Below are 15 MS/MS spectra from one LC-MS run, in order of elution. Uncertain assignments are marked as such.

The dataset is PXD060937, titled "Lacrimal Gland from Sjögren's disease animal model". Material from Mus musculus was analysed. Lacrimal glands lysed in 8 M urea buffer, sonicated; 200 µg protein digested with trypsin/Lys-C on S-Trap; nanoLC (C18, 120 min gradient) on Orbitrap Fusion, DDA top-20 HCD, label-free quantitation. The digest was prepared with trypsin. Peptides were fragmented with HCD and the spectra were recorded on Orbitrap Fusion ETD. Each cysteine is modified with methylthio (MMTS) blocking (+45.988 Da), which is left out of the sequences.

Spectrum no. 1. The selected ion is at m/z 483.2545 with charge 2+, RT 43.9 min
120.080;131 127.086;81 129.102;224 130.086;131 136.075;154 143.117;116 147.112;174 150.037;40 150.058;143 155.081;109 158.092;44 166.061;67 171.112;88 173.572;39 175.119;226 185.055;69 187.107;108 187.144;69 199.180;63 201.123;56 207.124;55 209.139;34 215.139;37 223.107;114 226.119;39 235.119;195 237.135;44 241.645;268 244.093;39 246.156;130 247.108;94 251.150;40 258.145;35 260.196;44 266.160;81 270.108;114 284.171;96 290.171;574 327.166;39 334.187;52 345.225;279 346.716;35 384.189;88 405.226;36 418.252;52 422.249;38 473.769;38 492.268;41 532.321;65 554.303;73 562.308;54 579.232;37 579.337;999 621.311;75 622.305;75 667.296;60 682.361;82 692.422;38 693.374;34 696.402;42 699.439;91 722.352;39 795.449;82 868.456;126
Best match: PGDLEAVHK
Probability: 0.75
Close rivals: none in contention
Ion assignments:
129.10 → y1-H2O
147.11 → y1
130.09 → y1-NH3
868.46 → y8
270.11 → b3
155.08 → b2
284.17 → y2
127.09 → a2
266.16 → y2-H2O
696.40 → y6

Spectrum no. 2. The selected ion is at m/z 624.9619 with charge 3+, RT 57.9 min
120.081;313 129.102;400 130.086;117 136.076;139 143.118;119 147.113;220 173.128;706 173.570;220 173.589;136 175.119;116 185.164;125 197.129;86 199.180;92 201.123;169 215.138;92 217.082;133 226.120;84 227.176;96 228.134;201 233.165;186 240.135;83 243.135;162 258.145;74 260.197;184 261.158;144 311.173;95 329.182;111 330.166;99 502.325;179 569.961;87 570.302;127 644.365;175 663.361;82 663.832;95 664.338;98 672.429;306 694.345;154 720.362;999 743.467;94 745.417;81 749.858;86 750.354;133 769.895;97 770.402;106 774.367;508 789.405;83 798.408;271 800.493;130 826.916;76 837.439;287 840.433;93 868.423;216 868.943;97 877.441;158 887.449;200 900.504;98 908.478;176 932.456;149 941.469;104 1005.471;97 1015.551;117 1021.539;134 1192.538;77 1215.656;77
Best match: AN[+0.9840]GIEPVWHDESYLNK
Probability: 0.75
Close rivals: none in contention
Ion assignments:
129.10 → y1-H2O
147.11 → y1
868.42 → b8
694.35 → y11++
261.16 → y2
136.08 → immonium Y
750.35 → y12-NH3++
130.09 → y1-NH3
664.34 → b7-H2O
1005.47 → b9
840.43 → a8
749.86 → y12-H2O++

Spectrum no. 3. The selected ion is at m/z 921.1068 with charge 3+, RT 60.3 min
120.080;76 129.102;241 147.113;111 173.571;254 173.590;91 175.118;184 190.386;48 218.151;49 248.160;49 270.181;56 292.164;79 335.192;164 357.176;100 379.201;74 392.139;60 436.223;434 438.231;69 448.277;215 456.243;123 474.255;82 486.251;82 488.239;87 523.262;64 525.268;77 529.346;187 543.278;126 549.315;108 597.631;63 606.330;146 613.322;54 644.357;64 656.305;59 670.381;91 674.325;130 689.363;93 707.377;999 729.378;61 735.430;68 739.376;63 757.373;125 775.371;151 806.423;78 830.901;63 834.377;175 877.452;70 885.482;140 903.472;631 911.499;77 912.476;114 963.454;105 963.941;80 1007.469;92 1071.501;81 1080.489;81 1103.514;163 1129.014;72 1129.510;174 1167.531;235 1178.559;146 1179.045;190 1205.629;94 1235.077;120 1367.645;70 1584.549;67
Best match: YKLVDESPENLTFYSENVDRADR picked at isotope +1
Probability: 0.90
Close rivals: none in contention
Ion assignments:
175.12 → y1
1129.51 → y19++ isotope
1178.56 → y20++
1235.08 → y21++
963.45 → y16++
1071.50 → y18++
292.16 → b2
120.08 → immonium F
1129.01 → y19++

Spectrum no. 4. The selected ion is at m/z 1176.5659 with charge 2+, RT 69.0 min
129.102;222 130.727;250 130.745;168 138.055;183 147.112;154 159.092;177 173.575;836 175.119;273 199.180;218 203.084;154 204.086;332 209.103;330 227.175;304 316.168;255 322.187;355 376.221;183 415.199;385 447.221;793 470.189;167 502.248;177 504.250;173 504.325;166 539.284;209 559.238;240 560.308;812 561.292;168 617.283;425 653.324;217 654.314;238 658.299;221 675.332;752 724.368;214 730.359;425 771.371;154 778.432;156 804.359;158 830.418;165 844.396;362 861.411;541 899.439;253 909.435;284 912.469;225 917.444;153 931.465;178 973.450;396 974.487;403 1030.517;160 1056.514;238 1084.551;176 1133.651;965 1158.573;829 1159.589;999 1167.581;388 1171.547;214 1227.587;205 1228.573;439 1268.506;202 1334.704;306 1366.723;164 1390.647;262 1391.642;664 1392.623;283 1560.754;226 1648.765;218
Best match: ILMTSSASGIYGN[+0.9840]FGQANYSAAK
Probability: 0.65
Close rivals: ILMTSSASGIYGNFGQANYSAAK picked at isotope +1 - 0.20
Deamidation and a 13C precursor both add about 1 Da.
Ion assignments, assuming the first:
1391.64 → y13
1228.57 → y12
227.18 → b2
909.44 → y9
1056.51 → y10
129.10 → y1-H2O
1648.77 → y16
199.18 → a2
653.32 → y6
724.37 → y7
1171.55 → y11
539.28 → y5
376.22 → y4
830.42 → b9-H2O
147.11 → y1

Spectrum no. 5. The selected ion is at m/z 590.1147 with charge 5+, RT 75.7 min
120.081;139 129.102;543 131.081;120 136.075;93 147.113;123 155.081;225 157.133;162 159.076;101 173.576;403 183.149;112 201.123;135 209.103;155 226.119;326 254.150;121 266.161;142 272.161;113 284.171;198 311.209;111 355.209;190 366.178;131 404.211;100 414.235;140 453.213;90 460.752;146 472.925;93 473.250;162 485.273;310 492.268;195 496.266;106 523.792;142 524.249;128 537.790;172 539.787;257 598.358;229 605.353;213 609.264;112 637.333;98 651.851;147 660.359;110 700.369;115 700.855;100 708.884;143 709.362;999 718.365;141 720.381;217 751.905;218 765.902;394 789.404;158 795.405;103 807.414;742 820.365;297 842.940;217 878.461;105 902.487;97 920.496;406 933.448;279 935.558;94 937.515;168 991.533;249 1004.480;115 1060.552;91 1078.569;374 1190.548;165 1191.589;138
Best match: KVADALAS[-18.0106]AAGHLDDLPGALSALSDLHAHK
Probability: 0.70
Close rivals: none in contention
Ion assignments:
709.36 → b15++
807.41 → y7
129.10 → y1-H2O
920.50 → y8
765.90 → b16++
1078.57 → y10
226.12 → int. PGA
485.27 → b5
539.79 → y10++
991.53 → y9
598.36 → b6
155.08 → int. PG
842.94 → b18++
720.38 → y6
605.35 → y5
284.17 → y2
492.27 → y4
355.21 → y3
537.79 → b12++
937.52 → b11
789.40 → y7-H2O
209.10 → int. HA
651.85 → b14++
460.75 → y8++
708.88 → y14++
266.16 → y2-H2O
414.24 → b4
201.12 → int. LS
366.18 → int. HLD
147.11 → y1
254.15 → int. LAS[-18.0106]
131.08 → int. SA-CO
700.37 → y14-NH3++
272.16 → int. ALS
660.36 → y13++
496.27 → y9++
878.46 → b19++
159.08 → int. SA
404.21 → y7++
902.49 → y8-H2O
472.93 → y14+++
1060.55 → y10-H2O
453.21 → int. SDLH

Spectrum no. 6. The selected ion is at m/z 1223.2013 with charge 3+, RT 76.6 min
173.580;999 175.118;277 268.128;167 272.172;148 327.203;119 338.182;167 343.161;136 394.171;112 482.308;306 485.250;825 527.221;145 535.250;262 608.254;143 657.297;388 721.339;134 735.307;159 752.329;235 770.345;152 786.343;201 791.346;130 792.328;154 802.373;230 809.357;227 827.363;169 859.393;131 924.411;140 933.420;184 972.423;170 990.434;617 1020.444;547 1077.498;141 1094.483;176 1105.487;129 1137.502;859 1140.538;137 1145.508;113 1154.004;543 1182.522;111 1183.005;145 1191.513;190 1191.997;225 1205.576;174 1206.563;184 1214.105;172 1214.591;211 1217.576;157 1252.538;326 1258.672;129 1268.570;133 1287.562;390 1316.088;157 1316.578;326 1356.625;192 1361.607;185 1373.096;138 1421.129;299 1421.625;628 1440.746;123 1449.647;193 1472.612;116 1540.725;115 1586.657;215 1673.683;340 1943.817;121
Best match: GSQGSQGPAGPP[+15.9949]GPP[+15.9949]GPP[+15.9949]GPP[+15.9949]GVSGGGYDFGFEGDFYR
Probability: 0.60
Close rivals: none in contention
Ion assignments:
1137.50 → y9
485.25 → y3
1421.63 → y28++ isotope
990.43 → y8
1020.44 → y19++
1154.00 → y22++
1287.56 → y25++
657.30 → y5
1673.68 → y15
1252.54 → y10
1421.13 → y28++
175.12 → y1
535.25 → int. PP[+15.9949]GPP[+15.9949]G
752.33 → b9-H2O
809.36 → b10-H2O
1586.66 → y14
786.34 → y6
1449.65 → y29++
1361.61 → b16
933.42 → y7
1094.48 → b13
972.42 → y8-H2O
827.36 → b10
268.13 → int. GPP[+15.9949]
338.18 → y2
1316.09 → y26++
770.35 → b9
527.22 → b6-H2O
924.41 → b11
1105.49 → y21++
1472.61 → y12
1145.51 → y22-NH3++
1182.52 → y23++

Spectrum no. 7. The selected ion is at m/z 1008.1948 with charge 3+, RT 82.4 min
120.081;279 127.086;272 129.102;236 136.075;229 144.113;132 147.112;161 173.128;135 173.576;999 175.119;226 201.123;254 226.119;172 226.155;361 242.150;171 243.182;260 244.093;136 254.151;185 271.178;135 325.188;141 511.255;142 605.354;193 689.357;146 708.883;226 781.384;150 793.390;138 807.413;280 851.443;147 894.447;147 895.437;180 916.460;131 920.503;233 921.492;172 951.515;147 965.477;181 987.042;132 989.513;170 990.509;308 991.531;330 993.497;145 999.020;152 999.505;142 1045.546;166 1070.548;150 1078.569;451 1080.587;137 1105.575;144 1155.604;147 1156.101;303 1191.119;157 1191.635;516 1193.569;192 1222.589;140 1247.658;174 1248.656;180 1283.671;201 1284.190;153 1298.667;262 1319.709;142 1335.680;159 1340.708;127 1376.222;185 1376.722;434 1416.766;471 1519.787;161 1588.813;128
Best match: NGSGATLPGAGANVQTLRM[+15.9949]RLIDALESHR picked at isotope +1
Probability: 0.45
Close rivals: VPGADAEVEAVTALASLSVGILAEDRPSER - 0.15; VAAALTKAVEHLDDLPGALSELSDLHAHK picked at isotope +1 - 0.10
The fragments do not clearly separate these candidates.
Ion assignments, assuming the first:
1416.77 → y27-H2O++
1156.10 → b23++ isotope
175.12 → y1
1247.66 → b25++
1191.12 → b24++
1155.60 → b23++

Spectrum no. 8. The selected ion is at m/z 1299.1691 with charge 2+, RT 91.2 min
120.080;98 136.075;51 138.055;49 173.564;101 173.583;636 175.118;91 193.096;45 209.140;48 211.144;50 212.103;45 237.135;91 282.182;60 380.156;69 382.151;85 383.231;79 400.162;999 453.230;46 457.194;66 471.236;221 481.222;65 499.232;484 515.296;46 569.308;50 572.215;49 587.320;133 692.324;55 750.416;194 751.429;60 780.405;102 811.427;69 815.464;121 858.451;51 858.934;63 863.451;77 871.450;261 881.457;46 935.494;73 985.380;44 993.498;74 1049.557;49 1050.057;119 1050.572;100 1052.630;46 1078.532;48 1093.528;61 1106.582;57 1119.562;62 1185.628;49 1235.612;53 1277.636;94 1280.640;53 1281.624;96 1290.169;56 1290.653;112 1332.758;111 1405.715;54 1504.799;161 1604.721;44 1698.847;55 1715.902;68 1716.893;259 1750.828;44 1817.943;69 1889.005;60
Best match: FDHVPLATPN[+0.9840]GDILIQDLSFEVR
Probability: 0.85
Close rivals: none in contention
Ion assignments:
400.16 → b3
499.23 → b4
1716.89 → y15
471.24 → a4
750.42 → y6
1504.80 → y13
1050.06 → y19++
1290.65 → precursor-NH3++
1332.76 → y11
780.41 → b7
120.08 → immonium F
175.12 → y1
237.14 → int. HV
382.15 → b3-H2O
383.23 → int. PLAT
863.45 → b8-H2O
993.50 → y8
1817.94 → y16
481.22 → b4-H2O
858.93 → y15++
1093.53 → b10
282.18 → int. PLA
1106.58 → y9
1290.17 → precursor-H2O++
1698.85 → y15-H2O
858.45 → b16-NH3++
211.14 → int. PL
209.14 → int. HV-CO
881.46 → b8

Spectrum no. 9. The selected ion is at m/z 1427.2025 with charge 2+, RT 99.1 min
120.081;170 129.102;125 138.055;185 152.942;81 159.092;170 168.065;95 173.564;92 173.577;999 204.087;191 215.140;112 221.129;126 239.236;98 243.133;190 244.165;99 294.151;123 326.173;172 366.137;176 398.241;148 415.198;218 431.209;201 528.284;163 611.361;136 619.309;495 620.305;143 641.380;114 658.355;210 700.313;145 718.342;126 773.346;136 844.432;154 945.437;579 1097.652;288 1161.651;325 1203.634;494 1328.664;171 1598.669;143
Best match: EITFENGEELTEEGLPFLILFHM[+15.9949]K picked at isotope +1
Probability: 0.55
Close rivals: none in contention
Ion assignments:
1161.65 → y9
1097.65 → y9-CH4SO
431.21 → y3
243.13 → b2
326.17 → b3-H2O
120.08 → immonium F
620.31 → b5
773.35 → b7-H2O
129.10 → y1-H2O
294.15 → y2
215.14 → a2

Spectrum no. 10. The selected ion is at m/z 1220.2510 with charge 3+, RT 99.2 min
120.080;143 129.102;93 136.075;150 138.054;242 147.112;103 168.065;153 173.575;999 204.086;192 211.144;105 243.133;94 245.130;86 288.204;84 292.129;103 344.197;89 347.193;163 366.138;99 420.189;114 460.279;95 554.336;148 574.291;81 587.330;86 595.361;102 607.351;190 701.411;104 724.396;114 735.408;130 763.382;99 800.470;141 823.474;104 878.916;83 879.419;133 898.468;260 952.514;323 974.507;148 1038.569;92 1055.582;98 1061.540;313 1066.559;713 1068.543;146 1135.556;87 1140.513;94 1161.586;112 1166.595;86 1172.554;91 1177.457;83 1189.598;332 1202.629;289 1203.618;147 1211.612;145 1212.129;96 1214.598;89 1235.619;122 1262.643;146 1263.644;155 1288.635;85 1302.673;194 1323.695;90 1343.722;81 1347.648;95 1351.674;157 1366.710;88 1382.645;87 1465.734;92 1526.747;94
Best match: IRLPDEVENPGMNSGM[+15.9949]LEEDLIQYYQFLAEK picked at isotope +1
Probability: 0.80
Close rivals: IRLPDEVENP[+15.9949]GMNSGMLEEDLIQYYQFLAEK picked at isotope +1 - 0.15
The peaks do not settle the modification site.
Ion assignments, assuming the first:
1066.56 → b9
1189.60 → y9
952.51 → b8
1061.54 → y8
1202.63 → b11-H2O
898.47 → y7
1302.67 → y10
607.35 → y5
347.19 → y3
1351.67 → b12
136.08 → immonium Y
1203.62 → b11-NH3
120.08 → immonium F
879.42 → b16++ isotope
735.41 → y6
724.40 → b6
211.14 → int. LP
823.47 → b7
147.11 → y1
292.13 → int. QY
595.36 → b5
460.28 → y4
243.13 → int. LE
129.10 → y1-H2O
1465.73 → b13
1038.57 → a9
1172.55 → y9-NH3
878.92 → b16++

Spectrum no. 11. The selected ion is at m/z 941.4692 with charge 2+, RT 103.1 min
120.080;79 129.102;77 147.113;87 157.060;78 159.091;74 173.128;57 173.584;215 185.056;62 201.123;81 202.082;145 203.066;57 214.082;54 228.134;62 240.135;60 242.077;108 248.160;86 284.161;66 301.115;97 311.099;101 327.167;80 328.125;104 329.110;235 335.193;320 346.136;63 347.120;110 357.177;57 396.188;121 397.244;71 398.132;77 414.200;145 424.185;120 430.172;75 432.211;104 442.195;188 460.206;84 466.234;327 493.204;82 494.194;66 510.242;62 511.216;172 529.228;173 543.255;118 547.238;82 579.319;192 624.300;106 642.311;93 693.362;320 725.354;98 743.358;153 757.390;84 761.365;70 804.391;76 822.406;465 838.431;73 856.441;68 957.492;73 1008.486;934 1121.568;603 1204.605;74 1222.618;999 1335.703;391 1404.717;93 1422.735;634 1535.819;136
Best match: N[+0.9840]SGSLSLTLWENLMSTK
Probability: 0.98
Close rivals: none in contention
Ion assignments:
1222.62 → y10
1008.49 → y8
1422.74 → y12
1121.57 → y9
822.41 → y7
1335.70 → y11
466.23 → y4
335.19 → y3
693.36 → y6
329.11 → b4-H2O
579.32 → y5
442.20 → b5-H2O
529.23 → b6-H2O
743.36 → b8-H2O
1535.82 → y13
543.26 → int. LWEN
347.12 → b4
242.08 → b3-H2O
432.21 → a5
1404.72 → y12-H2O
642.31 → b7-H2O
147.11 → y1
248.16 → y2
460.21 → b5
547.24 → b6
201.12 → int. SL
129.10 → y1-H2O
804.39 → y7-H2O
430.17 → int. WEN
159.09 → immonium W
1204.61 → y10-H2O
761.37 → b8
856.44 → b9-H2O
185.06 → b2-H2O
228.13 → int. NL
173.13 → int. SL-CO
203.07 → b2
357.18 → int. ENL

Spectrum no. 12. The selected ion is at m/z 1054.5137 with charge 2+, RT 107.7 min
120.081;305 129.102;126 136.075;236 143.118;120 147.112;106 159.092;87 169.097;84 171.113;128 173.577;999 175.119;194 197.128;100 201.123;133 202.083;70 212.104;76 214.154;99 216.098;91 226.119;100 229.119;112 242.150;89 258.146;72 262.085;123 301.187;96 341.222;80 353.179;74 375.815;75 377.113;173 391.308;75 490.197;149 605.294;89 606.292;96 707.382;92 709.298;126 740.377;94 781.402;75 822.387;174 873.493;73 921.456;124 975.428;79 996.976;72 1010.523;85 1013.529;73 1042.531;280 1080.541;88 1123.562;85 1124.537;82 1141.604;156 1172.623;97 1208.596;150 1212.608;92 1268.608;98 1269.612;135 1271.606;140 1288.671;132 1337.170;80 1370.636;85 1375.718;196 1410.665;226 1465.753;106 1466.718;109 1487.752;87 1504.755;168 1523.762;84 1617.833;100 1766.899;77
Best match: NM[+15.9949]DLLESFVSTFSFQGLR picked at isotope +1
Probability: 0.99
Close rivals: none in contention
Ion assignments:
120.08 → immonium F
1042.53 → y9
1375.72 → y12
175.12 → y1
377.11 → b3
1504.76 → y13
1141.60 → y10
490.20 → b4
1288.67 → y11
262.09 → b2
1617.83 → y14
707.38 → y6

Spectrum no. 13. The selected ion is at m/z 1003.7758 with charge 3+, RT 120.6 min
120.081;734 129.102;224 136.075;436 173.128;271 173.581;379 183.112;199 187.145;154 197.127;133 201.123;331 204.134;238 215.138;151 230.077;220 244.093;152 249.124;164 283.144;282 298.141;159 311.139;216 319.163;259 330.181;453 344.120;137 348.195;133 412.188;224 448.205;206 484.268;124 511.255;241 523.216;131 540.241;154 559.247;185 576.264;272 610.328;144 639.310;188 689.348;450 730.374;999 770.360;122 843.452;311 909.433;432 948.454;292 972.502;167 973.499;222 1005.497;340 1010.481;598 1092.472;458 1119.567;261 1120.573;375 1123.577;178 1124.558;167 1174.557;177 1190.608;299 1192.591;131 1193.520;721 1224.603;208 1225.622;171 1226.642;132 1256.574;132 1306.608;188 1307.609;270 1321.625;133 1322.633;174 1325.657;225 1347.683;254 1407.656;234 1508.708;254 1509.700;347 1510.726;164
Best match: QDIKSDGFSIETCKIMVDMLDEDGSGK picked at isotope +2
Probability: 0.35
Close rivals: none in contention
Ion assignments:
120.08 → immonium F
330.18 → y4-H2O
204.13 → y2
129.10 → y1-H2O
1322.63 → b12 isotope
244.09 → b2
1321.63 → b12
348.20 → y4

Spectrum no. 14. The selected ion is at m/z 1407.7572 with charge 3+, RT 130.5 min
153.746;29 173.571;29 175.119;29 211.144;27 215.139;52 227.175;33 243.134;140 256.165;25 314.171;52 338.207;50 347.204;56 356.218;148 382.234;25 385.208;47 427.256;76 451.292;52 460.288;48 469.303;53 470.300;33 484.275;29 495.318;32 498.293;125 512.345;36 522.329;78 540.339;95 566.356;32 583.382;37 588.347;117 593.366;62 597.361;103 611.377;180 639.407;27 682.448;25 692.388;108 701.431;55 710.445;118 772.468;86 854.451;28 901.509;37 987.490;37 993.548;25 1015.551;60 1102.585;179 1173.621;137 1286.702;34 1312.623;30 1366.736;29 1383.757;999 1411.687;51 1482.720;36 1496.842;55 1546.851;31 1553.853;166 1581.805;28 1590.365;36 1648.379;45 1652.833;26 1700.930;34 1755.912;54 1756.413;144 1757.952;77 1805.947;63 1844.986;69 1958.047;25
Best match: LLLDPSSTPTKALNGAEPNYHSLPSARTDEQALLSSILAK picked at isotope +2
Probability: 0.60
Close rivals: none in contention
Ion assignments:
522.33 → y10++
1805.95 → b18
1648.38 → y31++
227.18 → b2
1652.83 → b31++

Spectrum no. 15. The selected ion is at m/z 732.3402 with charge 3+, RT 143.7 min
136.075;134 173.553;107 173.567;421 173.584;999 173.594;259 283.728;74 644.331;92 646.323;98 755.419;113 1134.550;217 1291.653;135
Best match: EESGASASTSPSEKTTPSPTDK picked at isotope +1
Probability: 0.60
Close rivals: none in contention
Ion assignments:
173.58 → y3-NH3++
644.33 → y6